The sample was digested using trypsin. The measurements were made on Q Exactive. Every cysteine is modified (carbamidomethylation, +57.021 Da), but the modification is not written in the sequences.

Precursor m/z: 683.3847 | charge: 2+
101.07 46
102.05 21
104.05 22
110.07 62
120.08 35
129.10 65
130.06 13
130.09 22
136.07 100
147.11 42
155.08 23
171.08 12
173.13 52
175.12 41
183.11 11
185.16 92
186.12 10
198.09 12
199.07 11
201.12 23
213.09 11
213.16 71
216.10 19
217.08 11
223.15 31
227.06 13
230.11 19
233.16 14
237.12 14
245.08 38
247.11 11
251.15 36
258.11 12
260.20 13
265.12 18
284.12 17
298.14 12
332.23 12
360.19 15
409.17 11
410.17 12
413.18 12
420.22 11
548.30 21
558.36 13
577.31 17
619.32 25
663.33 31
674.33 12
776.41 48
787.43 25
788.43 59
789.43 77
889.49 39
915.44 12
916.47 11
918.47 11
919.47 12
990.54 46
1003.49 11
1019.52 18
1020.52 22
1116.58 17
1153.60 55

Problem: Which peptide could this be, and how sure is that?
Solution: {"VLYTLLDSEGKK": 0.99}

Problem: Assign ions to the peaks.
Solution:
147.11: y1
332.23: y3
548.30: y5
663.33: y6
776.41: y7
889.49: y8
990.54: y9
1153.60: y10
577.31: y10^2
213.16: b2
129.10: y1-H2O
130.09: y1-NH3
185.16: a2
102.05: immonium E
136.07: immonium Y

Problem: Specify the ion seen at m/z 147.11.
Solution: m/z 147.11 represents y1, namely the last residue (K), charge 1+.

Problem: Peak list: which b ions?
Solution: b2.

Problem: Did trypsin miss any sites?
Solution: Uncut after K11; total 1.